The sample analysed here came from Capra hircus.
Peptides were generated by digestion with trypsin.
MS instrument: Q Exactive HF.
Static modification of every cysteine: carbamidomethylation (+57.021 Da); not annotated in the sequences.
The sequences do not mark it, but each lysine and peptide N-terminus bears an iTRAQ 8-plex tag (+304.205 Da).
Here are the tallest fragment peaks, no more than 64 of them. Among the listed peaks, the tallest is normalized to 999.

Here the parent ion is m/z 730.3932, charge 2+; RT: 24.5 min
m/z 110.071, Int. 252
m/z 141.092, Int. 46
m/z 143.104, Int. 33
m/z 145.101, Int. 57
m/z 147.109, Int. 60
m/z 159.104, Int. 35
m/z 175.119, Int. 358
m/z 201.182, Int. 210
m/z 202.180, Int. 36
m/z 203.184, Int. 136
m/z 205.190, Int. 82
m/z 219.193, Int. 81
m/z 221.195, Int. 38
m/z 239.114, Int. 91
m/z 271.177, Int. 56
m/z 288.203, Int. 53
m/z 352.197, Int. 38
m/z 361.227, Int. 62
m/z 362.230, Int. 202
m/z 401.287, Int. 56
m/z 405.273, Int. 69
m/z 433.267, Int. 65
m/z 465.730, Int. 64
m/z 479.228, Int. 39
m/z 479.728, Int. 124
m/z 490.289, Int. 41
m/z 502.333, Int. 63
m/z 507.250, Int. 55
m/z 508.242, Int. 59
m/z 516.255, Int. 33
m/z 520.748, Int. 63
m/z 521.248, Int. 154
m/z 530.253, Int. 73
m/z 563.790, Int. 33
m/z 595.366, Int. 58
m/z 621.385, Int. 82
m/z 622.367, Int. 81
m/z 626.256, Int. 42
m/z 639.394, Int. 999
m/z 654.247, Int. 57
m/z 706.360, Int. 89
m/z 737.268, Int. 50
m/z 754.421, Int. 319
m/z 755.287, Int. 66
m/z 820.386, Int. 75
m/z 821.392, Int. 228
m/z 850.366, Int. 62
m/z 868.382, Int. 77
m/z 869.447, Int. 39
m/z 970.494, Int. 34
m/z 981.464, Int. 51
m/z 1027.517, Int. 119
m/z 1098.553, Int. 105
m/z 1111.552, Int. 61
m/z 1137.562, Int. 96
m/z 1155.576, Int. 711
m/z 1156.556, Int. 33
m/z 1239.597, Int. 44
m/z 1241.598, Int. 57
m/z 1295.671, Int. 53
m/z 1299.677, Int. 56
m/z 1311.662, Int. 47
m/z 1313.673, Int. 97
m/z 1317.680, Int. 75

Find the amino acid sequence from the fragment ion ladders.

The 2+ precursor ion, m/z 730.3932, has neutral mass 1458.772 Da.

y series, read from the C-terminus, beginning at water plus a proton (19.018):
y1 175.119: +156.101 = R
y2 288.203: +113.084 = L/I
y3 401.287: +113.084 = L/I
y4 502.333: +101.046 = T
y5 639.394: +137.061 = H
y6 754.421: +115.027 = D
y7 869.447: +115.026 = D
y8 970.494: +101.047 = T
y9 1027.517: +57.023 = G
y10 1098.553: +71.036 = A
MH+ - last y ion: 361.23 = G with the terminal +304.21

Stepping through the b ions from the N-terminus, beginning from a proton (1.007):
b1 362.230: +361.223 = G with the terminal +304.21
b2 433.267: +71.037 = A
b3 490.289: +57.022 = G
b5 706.360: +216.071 = a gap that may be D + T, or E + S (this step gives no order)
b6 821.392: +115.032 = D

This spectrum was matched to GAGTDDHTLIR, which has a computed mass of 1458.773 Da. The masses do not tell L from I, so that choice is not read from the ladders.

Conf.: high
Ion assignments: y1 at 175.119, y2 at 288.203, y3 at 401.287, y4 at 502.333, y5 at 639.394, y6 at 754.421, y7 at 869.447, y8 at 970.494, y9 at 1027.517, y10 at 1098.553, b1 at 362.230, b2 at 433.267, b3 at 490.289, b5 at 706.360, b6 at 821.392, b7^2 at 479.728, b8^2 at 530.253, y2-NH3 at 271.177, y5-H2O at 621.385, y5-NH3 at 622.367, b8-H2O^2 at 521.248, a2 at 405.273, HT internal at 239.114, HTL internal at 352.197, immonium H at 110.071